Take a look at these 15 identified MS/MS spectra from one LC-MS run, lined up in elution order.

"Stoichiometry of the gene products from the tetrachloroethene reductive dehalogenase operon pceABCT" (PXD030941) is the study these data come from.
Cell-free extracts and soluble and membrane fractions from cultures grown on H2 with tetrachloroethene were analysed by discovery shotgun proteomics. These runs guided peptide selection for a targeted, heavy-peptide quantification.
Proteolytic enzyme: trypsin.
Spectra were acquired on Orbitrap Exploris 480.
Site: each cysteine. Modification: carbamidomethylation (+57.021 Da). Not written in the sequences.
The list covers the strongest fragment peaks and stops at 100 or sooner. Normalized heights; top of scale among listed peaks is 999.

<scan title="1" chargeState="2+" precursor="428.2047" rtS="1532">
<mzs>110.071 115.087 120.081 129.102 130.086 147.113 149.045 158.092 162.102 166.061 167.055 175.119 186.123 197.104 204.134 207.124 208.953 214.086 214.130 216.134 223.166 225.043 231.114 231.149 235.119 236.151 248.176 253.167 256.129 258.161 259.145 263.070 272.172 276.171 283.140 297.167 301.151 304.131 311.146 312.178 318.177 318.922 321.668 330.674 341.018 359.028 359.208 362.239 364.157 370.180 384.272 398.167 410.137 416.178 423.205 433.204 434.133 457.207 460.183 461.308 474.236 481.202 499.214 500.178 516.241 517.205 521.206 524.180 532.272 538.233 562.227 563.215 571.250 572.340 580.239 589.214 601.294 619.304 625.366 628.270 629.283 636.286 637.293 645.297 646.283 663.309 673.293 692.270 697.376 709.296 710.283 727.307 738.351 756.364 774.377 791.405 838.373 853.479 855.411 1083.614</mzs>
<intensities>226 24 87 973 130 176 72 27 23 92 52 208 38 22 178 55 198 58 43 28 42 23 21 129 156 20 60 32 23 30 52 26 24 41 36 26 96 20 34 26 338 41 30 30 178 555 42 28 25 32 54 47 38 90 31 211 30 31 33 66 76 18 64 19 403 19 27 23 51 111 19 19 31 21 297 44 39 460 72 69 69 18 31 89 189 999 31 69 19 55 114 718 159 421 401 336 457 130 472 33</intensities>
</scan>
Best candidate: KFM(ox)DNGK
Confidence: 99%
Alternatives: none found
Fragment assignments:
147.113  y1
204.134  y2
318.177  y3
433.204  y4
580.239  y5
727.307  y6
364.157  y6^2
276.171  b2
423.205  b3
538.233  b4
709.296  b6
129.102  y1-H2O
130.086  y1-NH3
186.123  y2-H2O
301.151  y3-NH3
416.178  y4-NH3
516.241  y5-CH4SO
562.227  y5-H2O
563.215  y5-NH3
663.309  y6-CH4SO
710.283  y6-NH3
258.161  b2-H2O
259.145  b2-NH3
359.208  b3-CH4SO
474.236  b4-CH4SO
521.206  b4-NH3
645.297  b6-CH4SO
692.270  b6-NH3
248.176  a2
410.137  internal FM(ox)D
434.133  internal M(ox)DNG
524.180  internal FM(ox)DN
120.081  F immonium

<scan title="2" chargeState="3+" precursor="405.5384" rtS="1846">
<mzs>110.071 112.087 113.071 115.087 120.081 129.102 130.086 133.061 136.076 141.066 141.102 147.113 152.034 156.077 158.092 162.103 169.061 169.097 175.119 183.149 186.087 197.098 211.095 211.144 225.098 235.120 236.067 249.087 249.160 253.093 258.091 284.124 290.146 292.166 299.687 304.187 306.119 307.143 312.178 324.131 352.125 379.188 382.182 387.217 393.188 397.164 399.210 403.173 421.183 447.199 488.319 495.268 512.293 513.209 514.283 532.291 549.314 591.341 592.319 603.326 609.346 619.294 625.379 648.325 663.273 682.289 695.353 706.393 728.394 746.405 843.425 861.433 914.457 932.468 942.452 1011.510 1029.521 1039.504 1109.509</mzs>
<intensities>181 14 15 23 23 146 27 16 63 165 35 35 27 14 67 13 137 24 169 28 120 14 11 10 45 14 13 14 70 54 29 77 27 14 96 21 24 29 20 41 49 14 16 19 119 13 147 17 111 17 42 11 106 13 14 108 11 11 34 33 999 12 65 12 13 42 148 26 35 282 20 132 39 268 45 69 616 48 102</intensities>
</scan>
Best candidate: ANPADHPLSHR
Confidence: 99%
Alternatives: none found
Fragment assignments:
175.119  y1
312.178  y2
399.210  y3
512.293  y4
609.346  y5
746.405  y6
861.433  y7
932.468  y8
1029.521  y9
186.087  b2
382.182  y3-NH3
495.268  y4-NH3
591.341  y5-H2O
592.319  y5-NH3
728.394  y6-H2O
843.425  y7-H2O
914.457  y8-H2O
1011.510  y9-H2O
169.061  b2-NH3
158.092  a2
141.102  internal PA-CO
169.097  internal PA
183.149  internal PL-CO
211.144  internal PL
225.098  internal SH
235.120  internal HP
253.093  internal DH
284.124  internal PAD
324.131  internal ADH
421.183  internal PADH
110.071  H immonium
112.087  R-NH3 immonium

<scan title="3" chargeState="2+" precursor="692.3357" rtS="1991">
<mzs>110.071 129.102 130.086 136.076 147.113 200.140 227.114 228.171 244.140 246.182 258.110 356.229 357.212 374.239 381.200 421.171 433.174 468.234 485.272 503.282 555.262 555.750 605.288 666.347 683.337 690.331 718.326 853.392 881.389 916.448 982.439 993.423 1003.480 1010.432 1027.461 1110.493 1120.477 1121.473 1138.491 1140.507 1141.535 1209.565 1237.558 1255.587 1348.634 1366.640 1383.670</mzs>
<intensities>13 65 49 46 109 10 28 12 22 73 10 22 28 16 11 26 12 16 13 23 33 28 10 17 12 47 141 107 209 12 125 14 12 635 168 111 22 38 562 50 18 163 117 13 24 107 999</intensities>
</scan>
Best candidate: SRHSSYYEQVK
Confidence: 99%
Alternatives: none found
Fragment assignments:
147.113  y1
246.182  y2
374.239  y3
503.282  y4
666.347  y5
916.448  y7
1003.480  y8
244.140  b2
381.200  b3
468.234  b4
555.262  b5
718.326  b6
881.389  b7
1010.432  b8
1138.491  b9
1237.558  b10
129.102  y1-H2O
130.086  y1-NH3
228.171  y2-H2O
356.229  y3-H2O
357.212  y3-NH3
485.272  y4-H2O
227.114  b2-NH3
1120.477  b9-H2O
1121.473  b9-NH3
690.331  a6
853.392  a7
982.439  a8
1110.493  a9
1209.565  a10
683.337  precursor-H2O^2
1383.670  precursor
258.110  internal EQ
421.171  internal YEQ
110.071  H immonium
136.076  Y immonium

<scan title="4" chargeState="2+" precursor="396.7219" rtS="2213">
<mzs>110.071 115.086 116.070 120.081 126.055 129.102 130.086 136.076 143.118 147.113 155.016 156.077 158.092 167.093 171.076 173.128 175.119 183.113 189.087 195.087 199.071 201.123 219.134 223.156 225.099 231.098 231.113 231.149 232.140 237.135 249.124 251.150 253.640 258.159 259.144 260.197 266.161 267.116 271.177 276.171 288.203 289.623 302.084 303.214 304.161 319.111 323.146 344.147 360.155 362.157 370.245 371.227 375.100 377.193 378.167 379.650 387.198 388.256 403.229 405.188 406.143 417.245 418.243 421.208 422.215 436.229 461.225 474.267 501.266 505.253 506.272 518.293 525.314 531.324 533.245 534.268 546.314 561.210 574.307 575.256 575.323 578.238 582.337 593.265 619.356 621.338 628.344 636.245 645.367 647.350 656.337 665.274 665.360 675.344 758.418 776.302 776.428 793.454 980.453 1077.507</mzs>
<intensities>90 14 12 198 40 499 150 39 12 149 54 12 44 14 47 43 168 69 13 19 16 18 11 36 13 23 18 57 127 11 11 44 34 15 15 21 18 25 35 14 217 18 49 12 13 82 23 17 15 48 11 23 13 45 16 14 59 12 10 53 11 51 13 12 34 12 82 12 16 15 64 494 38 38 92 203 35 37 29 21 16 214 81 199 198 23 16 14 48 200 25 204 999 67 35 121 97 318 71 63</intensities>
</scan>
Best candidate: (pyro)-QVGHQLK
Confidence: 90%
Alternatives: none found
Fragment assignments:
147.113  y1
260.197  y2
388.256  y3
525.314  y4
582.337  y5
405.188  b4
533.245  b5
129.102  y1-H2O
130.086  y1-NH3
370.245  y3-H2O
371.227  y3-NH3
183.113  a2
377.193  a4
505.253  a5
110.071  H immonium

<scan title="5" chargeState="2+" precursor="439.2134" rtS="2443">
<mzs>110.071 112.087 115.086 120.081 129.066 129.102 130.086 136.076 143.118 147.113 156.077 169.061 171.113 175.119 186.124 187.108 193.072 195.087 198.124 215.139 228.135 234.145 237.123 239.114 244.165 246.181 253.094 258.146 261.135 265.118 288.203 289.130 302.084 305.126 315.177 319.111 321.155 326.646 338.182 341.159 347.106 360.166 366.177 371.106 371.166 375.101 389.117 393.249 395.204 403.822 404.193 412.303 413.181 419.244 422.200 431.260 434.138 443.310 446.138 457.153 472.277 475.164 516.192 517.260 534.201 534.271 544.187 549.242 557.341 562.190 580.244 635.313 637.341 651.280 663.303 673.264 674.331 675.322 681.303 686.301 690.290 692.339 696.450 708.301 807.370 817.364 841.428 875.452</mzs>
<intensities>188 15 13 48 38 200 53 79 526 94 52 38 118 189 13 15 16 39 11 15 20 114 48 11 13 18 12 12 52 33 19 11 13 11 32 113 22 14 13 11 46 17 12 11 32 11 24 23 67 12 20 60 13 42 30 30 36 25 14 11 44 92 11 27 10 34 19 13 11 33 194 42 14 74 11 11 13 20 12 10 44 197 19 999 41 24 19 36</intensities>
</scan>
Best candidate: GQGTDMLR
Confidence: 90%
Alternatives: none found
Fragment assignments:
175.119  y1
288.203  y2
419.244  y3
534.271  y4
635.313  y5
692.339  y6
674.331  y6-H2O
169.061  b2-NH3
112.087  R-NH3 immonium

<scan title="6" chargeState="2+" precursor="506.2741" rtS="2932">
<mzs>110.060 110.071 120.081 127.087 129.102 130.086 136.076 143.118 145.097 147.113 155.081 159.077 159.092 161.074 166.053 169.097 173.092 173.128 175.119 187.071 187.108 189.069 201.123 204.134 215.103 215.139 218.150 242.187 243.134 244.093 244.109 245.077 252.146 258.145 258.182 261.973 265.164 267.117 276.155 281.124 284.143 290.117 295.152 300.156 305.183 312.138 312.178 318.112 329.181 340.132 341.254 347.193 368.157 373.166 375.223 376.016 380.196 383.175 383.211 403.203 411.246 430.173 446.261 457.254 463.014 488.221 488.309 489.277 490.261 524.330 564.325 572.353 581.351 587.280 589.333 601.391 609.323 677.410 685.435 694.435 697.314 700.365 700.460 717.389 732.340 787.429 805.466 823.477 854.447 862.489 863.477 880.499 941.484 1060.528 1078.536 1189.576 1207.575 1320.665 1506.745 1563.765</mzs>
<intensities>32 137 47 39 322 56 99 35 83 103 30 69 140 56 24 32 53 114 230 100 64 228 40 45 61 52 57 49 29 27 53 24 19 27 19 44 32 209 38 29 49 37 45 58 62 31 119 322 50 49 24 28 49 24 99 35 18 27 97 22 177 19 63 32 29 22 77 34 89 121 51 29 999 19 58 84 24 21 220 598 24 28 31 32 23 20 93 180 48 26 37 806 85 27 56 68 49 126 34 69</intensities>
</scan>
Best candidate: MGELGLVHR
Confidence: 99%
Alternatives: none found
Fragment assignments:
175.119  y1
312.178  y2
411.246  y3
524.330  y4
581.351  y5
694.435  y6
823.477  y7
880.499  y8
189.069  b2
318.112  b3
488.221  b5
700.365  b7
295.152  y2-NH3
564.325  y5-NH3
677.410  y6-NH3
805.466  y7-H2O
862.489  y8-H2O
863.477  y8-NH3
161.074  a2
290.117  a3
159.077  internal GE-CO
187.071  internal GE
215.139  internal EL-CO
243.134  internal EL
300.156  internal GEL
110.071  H immonium
Probable co-eluting peptide: ATVDAGWIEHSHQVGQTGK (4+, m/z 506.00): y1 147.113, b2 173.092, y2 204.134, y3 305.183, y5 490.261, y6 589.333, y7 717.389, y8 854.447, y9 941.484, y10 1078.536, y11 1207.575, y12 1320.665, y13 1506.745, y14 1563.765

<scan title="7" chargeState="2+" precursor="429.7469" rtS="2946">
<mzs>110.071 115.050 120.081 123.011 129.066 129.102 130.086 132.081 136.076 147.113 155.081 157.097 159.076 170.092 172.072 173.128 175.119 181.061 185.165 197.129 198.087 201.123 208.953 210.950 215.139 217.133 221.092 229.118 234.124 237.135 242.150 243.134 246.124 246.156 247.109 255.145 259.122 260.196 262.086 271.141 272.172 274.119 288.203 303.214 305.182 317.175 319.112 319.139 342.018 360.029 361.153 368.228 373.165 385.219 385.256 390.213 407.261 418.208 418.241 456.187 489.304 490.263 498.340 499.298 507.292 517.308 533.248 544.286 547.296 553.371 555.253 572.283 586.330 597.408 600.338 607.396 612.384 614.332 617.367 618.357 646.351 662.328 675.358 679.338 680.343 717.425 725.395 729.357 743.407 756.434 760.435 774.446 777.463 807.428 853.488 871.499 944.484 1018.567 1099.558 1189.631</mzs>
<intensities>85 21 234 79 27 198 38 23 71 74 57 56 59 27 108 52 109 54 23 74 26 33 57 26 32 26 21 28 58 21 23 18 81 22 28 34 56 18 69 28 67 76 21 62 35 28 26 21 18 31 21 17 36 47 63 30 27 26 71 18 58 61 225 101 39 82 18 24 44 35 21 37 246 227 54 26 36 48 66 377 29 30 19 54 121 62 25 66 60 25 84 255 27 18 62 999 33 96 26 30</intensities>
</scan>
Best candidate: NM(ox)VLIPR
Confidence: 90%
Alternatives: none found
Fragment assignments:
175.119  y1
272.172  y2
385.256  y3
498.340  y4
597.408  y5
262.086  b2
361.153  b3
255.145  y2-NH3
368.228  y3-NH3
198.087  b2-CH4SO
Probable co-eluting peptide: VGNFPGVTVDRK (3+, m/z 430.24): y1 147.113, b2 157.097, b3 271.141, y2 303.214, b4 418.208, y3 418.241, y4 517.308, b6 572.283, y5 618.357, y6 717.425, y7 774.446, y8 871.499, y9 1018.567, y11 1189.631

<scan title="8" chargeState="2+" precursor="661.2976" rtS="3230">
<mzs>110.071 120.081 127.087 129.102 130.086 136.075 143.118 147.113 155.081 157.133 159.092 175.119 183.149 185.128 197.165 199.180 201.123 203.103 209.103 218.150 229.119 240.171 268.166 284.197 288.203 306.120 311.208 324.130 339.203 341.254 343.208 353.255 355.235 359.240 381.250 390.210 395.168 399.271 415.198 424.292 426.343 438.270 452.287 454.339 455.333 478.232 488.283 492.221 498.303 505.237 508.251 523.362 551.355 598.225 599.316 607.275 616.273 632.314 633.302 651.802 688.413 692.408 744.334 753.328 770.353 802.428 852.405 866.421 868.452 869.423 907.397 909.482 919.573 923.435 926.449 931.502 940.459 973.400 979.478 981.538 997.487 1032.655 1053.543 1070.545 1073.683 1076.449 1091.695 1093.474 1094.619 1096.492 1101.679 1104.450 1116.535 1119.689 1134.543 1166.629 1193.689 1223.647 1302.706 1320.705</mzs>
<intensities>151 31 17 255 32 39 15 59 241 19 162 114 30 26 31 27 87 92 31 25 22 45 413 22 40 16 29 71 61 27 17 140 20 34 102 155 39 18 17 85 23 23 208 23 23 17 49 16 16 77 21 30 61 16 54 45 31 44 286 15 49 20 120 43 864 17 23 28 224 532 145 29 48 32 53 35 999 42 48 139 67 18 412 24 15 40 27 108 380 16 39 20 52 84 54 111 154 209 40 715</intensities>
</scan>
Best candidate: DLWYHEEMAK
Confidence: 90%
Alternatives: none found
Fragment assignments:
147.113  y1
218.150  y2
478.232  y4
607.275  y5
744.334  y6
907.397  y7
1093.474  y8
229.119  b2
415.198  b3
973.400  b7
1104.450  b8
129.102  y1-H2O
130.086  y1-NH3
1076.449  y8-NH3
201.123  a2
110.071  H immonium
136.075  Y immonium
159.092  W immonium

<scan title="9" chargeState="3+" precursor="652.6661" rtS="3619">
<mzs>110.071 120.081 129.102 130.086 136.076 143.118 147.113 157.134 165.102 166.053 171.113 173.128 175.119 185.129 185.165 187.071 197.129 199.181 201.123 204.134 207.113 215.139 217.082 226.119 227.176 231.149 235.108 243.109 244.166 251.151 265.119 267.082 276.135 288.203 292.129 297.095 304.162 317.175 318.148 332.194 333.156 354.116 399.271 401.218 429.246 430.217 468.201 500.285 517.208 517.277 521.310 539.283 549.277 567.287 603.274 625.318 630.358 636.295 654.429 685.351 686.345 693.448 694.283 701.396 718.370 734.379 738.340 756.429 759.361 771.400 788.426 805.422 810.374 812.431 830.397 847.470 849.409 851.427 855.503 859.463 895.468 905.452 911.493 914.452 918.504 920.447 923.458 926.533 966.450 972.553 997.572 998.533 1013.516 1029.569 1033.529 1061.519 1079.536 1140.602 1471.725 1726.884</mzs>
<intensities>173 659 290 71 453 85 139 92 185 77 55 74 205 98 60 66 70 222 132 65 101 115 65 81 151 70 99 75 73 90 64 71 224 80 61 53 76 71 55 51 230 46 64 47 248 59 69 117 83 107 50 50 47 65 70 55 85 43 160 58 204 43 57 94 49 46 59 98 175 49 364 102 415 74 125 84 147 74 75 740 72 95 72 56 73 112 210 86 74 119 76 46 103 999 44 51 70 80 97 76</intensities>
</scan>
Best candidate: AGHSTIQDILAYGEAPQGK
Confidence: 99%
Alternatives: none found
Fragment assignments:
147.113  y1
204.134  y2
332.194  y3
429.246  y4
500.285  y5
686.345  y7
849.409  y8
920.447  y9
1033.529  y10
567.287  b6
810.374  b8
923.458  b9
129.102  y1-H2O
130.086  y1-NH3
549.277  b6-H2O
895.468  a9
292.129  internal AYG
110.071  H immonium
136.076  Y immonium

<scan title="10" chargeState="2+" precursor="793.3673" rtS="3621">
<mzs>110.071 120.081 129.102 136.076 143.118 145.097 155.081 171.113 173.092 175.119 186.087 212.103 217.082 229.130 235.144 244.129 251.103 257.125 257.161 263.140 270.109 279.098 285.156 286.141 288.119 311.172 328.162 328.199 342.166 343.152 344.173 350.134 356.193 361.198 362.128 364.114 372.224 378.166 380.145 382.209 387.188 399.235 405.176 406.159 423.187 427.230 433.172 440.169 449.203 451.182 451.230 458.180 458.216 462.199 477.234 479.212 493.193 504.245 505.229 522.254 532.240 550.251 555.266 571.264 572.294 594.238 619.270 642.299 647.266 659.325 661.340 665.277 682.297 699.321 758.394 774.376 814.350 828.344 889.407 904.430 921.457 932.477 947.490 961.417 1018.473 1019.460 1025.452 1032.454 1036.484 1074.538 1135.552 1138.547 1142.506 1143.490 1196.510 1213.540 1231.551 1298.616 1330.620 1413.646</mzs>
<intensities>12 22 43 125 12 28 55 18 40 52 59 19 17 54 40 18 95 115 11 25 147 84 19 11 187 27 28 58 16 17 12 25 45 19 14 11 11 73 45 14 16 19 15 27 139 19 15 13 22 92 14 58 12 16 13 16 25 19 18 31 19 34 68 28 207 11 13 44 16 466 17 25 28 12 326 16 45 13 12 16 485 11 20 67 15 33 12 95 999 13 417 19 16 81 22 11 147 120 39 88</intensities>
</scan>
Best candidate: ATDYVDYVSPNWR
Confidence: 99%
Alternatives: none found
Fragment assignments:
175.119  y1
361.198  y2
572.294  y4
659.325  y5
758.394  y6
921.457  y7
1036.484  y8
1135.552  y9
1298.616  y10
1413.646  y11
173.092  b2
288.119  b3
451.182  b4
550.251  b5
665.277  b6
828.344  b7
344.173  y2-NH3
458.216  y3-NH3
555.266  y4-NH3
642.299  y5-NH3
904.430  y7-NH3
1018.473  y8-H2O
1019.460  y8-NH3
155.081  b2-H2O
270.109  b3-H2O
433.172  b4-H2O
532.240  b5-H2O
647.266  b6-H2O
145.097  a2
423.187  a4
522.254  a5
212.103  internal PN
217.082  internal TD
235.144  internal YV-CO
251.103  internal DY-CO
263.140  internal YV
279.098  internal DY
378.166  internal DYV
380.145  internal TDY
477.234  internal VDYV
479.212  internal TDYV
493.193  internal DYVD
136.076  Y immonium

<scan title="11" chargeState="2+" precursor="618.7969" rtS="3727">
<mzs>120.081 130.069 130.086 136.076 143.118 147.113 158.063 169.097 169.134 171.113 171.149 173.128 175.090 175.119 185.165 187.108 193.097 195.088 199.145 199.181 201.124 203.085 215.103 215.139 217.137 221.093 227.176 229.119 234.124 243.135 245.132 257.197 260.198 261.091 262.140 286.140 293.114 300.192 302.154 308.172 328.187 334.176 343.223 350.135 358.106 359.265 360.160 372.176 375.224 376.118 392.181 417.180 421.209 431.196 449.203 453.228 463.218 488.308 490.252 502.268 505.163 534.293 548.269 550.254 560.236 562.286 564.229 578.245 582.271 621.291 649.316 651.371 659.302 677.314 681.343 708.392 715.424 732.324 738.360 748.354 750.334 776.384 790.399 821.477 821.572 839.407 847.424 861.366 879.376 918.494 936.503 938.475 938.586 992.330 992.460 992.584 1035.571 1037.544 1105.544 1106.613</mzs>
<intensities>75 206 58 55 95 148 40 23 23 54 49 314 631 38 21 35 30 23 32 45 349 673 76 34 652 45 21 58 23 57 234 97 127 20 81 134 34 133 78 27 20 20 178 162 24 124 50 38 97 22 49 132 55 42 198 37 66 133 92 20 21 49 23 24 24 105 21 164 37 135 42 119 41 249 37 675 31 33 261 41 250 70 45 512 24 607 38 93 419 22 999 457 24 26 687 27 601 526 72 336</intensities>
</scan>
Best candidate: MLLEEMDLDK
Confidence: 99%
Alternatives: none found
Fragment assignments:
147.113  y1
262.140  y2
375.224  y3
490.252  y4
621.291  y5
750.334  y6
879.376  y7
992.460  y8
1105.544  y9
245.132  b2
130.086  y1-NH3
732.324  y6-H2O
861.366  y7-H2O
217.137  a2
358.106  internal EMD-H2O
360.160  internal MDL
372.176  internal LEE
376.118  internal EMD
505.163  internal EEMD

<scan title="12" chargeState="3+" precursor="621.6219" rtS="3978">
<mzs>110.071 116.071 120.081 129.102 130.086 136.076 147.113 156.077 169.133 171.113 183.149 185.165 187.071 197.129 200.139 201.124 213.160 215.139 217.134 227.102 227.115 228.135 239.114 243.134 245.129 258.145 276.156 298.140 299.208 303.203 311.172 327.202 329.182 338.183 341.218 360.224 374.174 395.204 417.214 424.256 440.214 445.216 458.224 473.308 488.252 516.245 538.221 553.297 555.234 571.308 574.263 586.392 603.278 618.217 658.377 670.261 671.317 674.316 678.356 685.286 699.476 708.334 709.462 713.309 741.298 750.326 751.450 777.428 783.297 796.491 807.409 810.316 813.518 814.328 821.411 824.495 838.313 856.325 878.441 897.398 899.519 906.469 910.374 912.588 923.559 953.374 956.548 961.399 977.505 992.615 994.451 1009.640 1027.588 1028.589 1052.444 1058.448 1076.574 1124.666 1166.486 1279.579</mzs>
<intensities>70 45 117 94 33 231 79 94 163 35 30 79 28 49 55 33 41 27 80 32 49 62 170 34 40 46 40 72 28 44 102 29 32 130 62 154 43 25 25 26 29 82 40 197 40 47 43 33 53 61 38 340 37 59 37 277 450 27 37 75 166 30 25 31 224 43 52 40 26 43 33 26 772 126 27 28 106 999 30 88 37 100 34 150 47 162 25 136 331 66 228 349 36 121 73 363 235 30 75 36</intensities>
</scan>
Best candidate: IGSAIEYAPFEFM(ox)DEK
Confidence: 99%
Alternatives: none found
Fragment assignments:
147.113  y1
276.156  y2
538.221  y4
685.286  y5
814.328  y6
961.399  y7
1058.448  y8
171.113  b2
258.145  b3
329.182  b4
571.308  b6
129.102  y1-H2O
130.086  y1-NH3
750.326  y6-CH4SO
897.398  y7-CH4SO
994.451  y8-CH4SO
311.172  b4-H2O
424.256  b5-H2O
553.297  b6-H2O
120.081  F immonium
136.076  Y immonium
Probable co-eluting peptide: THVGCDADPVNILLGGVK (3+, m/z 622.32): b2 239.114, y3 303.203, b3 338.183, y4 360.224, b4 395.204, y5 473.308, b5 555.234, y6 586.392, b6 670.261, y7 699.476, b7 741.298, y8 813.518, b8 856.325, y9 912.588, b9 953.374, y10 1009.640, b10 1052.444, y11 1124.666, b11 1166.486, b12 1279.579

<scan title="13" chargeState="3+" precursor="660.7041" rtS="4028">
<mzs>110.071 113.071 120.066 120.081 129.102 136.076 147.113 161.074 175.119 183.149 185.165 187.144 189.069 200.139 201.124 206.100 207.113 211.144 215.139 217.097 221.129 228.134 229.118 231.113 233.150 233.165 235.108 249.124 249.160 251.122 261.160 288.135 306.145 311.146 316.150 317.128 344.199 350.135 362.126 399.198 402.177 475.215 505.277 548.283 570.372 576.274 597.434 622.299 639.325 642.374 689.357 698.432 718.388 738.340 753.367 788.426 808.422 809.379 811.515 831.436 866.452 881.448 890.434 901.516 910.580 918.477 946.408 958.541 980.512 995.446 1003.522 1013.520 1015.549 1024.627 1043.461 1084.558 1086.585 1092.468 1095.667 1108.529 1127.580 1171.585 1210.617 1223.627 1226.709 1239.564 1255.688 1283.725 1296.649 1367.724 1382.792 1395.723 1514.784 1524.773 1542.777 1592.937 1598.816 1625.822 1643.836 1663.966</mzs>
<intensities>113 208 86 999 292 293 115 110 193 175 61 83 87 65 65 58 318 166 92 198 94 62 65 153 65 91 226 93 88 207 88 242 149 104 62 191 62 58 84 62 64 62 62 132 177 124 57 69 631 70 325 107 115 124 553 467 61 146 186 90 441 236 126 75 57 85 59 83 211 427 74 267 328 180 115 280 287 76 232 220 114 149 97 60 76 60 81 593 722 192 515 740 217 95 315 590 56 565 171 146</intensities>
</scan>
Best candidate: GMQAPLVGMANVLQGPIRK
Confidence: 99%
Alternatives: none found
Fragment assignments:
147.113  y1
570.372  y5
698.432  y6
811.515  y7
910.580  y8
1024.627  y9
1095.667  y10
1226.709  y11
1283.725  y12
1382.792  y13
1592.937  y15
1663.966  y16
189.069  b2
317.128  b3
129.102  y1-H2O
200.139  y3-NH3^2
161.074  a2

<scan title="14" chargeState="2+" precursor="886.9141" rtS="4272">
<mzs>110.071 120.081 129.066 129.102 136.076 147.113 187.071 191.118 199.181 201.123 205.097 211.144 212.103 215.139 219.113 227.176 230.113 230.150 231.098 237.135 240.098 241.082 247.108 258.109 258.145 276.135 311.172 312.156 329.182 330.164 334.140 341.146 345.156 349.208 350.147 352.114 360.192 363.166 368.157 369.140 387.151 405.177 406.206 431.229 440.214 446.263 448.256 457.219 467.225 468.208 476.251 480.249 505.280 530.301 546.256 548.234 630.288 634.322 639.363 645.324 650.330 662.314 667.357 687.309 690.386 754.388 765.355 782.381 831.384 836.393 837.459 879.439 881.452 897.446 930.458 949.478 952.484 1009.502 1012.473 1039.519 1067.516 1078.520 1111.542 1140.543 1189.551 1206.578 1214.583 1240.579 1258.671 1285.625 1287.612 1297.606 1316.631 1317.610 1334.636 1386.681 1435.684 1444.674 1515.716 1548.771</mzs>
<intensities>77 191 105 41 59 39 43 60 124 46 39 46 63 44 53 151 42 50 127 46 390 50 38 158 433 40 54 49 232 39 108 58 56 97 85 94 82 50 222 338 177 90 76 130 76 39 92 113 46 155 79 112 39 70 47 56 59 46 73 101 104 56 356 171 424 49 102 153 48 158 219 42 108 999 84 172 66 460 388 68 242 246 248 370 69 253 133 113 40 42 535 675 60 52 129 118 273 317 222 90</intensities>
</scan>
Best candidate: EQEVFMGDFPLMTTK
Confidence: 99%
Alternatives: none found
Fragment assignments:
147.113  y1
349.208  y3
480.249  y4
690.386  y6
837.459  y7
952.484  y8
1009.502  y9
1140.543  y10
1287.612  y11
1386.681  y12
1515.716  y13
258.109  b2
387.151  b3
129.102  y1-H2O
230.150  y2-H2O
240.098  b2-H2O
241.082  b2-NH3
369.140  b3-H2O
468.208  b4-H2O
230.113  a2
120.081  F immonium

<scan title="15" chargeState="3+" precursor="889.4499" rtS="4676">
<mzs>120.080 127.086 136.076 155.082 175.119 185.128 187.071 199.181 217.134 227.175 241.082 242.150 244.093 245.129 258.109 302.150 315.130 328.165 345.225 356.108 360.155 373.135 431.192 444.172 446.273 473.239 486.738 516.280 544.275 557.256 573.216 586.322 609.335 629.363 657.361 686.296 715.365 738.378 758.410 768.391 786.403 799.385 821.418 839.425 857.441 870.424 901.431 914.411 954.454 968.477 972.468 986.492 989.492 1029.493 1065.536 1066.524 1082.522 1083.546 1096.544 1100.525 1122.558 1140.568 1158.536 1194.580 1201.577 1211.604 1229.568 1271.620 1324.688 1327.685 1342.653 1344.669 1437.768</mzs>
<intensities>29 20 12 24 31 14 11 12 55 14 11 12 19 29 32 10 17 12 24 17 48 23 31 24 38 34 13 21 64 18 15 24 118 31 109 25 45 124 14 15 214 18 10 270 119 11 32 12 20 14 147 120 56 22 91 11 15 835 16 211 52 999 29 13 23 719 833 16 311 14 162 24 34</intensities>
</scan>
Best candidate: APFDLLEADQEIIAGPFTEYTGLR
Confidence: 98%
Alternatives: none found
Fragment assignments:
175.119  y1
345.225  y3
446.273  y4
609.335  y5
738.378  y6
839.425  y7
986.492  y8
1083.546  y9
1140.568  y10
1211.604  y11
1324.688  y12
1437.768  y13
431.192  b4
544.275  b5
657.361  b6
786.403  b7
857.441  b8
972.468  b9
1100.525  b10
1229.568  b11
1342.653  b12
821.418  y7-H2O
968.477  y8-H2O
1065.536  y9-H2O
1066.524  y9-NH3
1122.558  y10-H2O
1194.580  y11-NH3
768.391  b7-H2O
954.454  b9-H2O
1082.522  b10-H2O
516.280  a5
629.363  a6
758.410  a7
1201.577  a11
127.086  internal GP-CO
155.082  internal GP
185.128  internal IA
187.071  internal AD
199.181  internal LL-CO
217.134  internal PF-CO
227.175  internal LL
242.150  internal IAG
244.093  internal DQ
245.129  internal PF
258.109  internal QE
302.150  internal GPF
315.130  internal ADQ
360.155  internal PFD
373.135  internal DQE
444.172  internal EADQ
473.239  internal PFDL
586.322  internal PFDLL
715.365  internal PFDLLE
120.080  F immonium
136.076  Y immonium